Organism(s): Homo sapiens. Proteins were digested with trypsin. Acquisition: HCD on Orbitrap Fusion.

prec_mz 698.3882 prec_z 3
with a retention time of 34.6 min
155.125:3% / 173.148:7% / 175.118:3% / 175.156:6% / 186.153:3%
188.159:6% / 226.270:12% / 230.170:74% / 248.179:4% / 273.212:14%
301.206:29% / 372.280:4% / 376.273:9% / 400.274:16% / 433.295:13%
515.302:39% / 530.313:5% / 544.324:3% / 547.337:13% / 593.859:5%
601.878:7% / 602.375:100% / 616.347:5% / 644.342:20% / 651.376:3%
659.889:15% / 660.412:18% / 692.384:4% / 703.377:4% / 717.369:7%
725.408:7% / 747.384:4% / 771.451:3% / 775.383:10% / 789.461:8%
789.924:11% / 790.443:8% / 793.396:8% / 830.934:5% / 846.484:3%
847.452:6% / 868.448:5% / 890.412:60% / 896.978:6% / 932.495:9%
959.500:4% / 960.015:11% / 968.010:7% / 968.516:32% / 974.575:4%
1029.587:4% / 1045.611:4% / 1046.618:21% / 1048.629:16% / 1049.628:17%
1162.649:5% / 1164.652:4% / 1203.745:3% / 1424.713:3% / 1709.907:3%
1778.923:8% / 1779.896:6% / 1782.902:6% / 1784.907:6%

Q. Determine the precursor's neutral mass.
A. Multiplying (m/z − 1.00728) by 3 gives a neutral mass of 2092.143 Da.

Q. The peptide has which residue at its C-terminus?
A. That is lysine (K).

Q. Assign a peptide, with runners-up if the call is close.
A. [TMT6plex]-AVDEMN[Deamidated]GK[TMT6plex]ELNGK[TMT6plex], 0.99

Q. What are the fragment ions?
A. 230.170 (intact tag), 273.212 (a1), 301.206 (b1), 372.280 (a2), 376.273 (y1), 400.274 (b2), 433.295 (y2), 515.302 (b3), 530.313 (y3-17), 544.324 (int. GK[TMT6plex]E), 547.337 (y3), 593.859 (y7-17^2+), 602.375 (y7^2+), 616.347 (a4), 644.342 (b4), 651.376 (y8-17^2+), 659.889 (y8^2+), 692.384 (parent-18^3+), 717.369 (b9^2+), 725.408 (y9^2+), 747.384 (a5), 771.451 (y5-18), 775.383 (b5), 789.461 (y5), 789.924 (y10^2+), 830.934 (b11^2+), 847.452 (y11^2+), 890.412 (b6), 896.978 (y12^2+), 1203.745 (y7)

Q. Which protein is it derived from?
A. Polyadenylate-binding protein 1 (PABPC1, P11940), residues 247 to 259 (not unique: other genes encoding it, 1).

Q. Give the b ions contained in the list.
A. b1, b2, b3, b4, b5, b6, b9 and b11.

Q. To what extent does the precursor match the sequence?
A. Calculated m/z: 698.3887; error: -0.7 ppm.

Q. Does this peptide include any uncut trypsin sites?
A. 1: after K8.